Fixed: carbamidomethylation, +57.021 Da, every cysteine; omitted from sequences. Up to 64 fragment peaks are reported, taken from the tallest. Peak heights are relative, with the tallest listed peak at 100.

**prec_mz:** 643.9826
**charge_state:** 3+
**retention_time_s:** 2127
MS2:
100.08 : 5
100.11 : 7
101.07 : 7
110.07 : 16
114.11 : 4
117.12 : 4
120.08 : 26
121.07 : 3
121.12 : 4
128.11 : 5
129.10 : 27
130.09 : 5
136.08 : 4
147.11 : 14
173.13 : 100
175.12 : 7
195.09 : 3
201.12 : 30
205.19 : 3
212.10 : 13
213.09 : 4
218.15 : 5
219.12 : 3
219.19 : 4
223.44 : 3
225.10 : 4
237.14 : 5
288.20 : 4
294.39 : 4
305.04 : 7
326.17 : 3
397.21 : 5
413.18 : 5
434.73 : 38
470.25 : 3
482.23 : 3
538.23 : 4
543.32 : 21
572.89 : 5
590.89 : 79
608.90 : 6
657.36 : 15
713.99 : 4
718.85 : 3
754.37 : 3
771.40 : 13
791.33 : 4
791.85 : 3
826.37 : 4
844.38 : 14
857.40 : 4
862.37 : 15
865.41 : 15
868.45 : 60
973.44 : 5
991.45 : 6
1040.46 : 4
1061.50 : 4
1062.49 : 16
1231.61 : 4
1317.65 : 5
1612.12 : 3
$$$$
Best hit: TVSTSHSGSFAPNNPDLAK
How sure: secure, 99%
PTMs: none
Calculated monoisotopic mass: 1928.9228 Da
Error: +1.6 ppm
Explained intensity: 69%
Protein: Rap1 GTPase-activating protein 1 (RAP1GAP, P47736)
Measured neutral mass: 1928.926 Da
Assignments: 173.13: a2, 868.45: y8, 434.73: y8++, 201.12: b2, 129.10: y1-H2O, 120.08: imm. F, 543.32: y5, 1062.49: b11, 110.07: imm. H, 657.36: y6, 865.41: y17++, 844.38: b9, 147.11: y1, 212.10: internal PN, 771.40: y7, 991.45: b10, 413.18: internal STSH, 130.09: y1-NH3, 973.44: b10-H2O, 397.21: internal PDLA, 218.15: y2, 1317.65: y13, 213.09: internal PD, 538.23: internal PNNPD, 225.10: internal SH, 826.37: b9-H2O, 326.17: internal PDL, 791.85: b16-NH3++, 470.25: y9++, 754.37: y7-NH3, 718.85: y14-H2O++

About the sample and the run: Organism: Homo sapiens. The sample: material: kidney tissue; method: LC-MS/MS, Q Exactive HF. Fragmentation was done with HCD.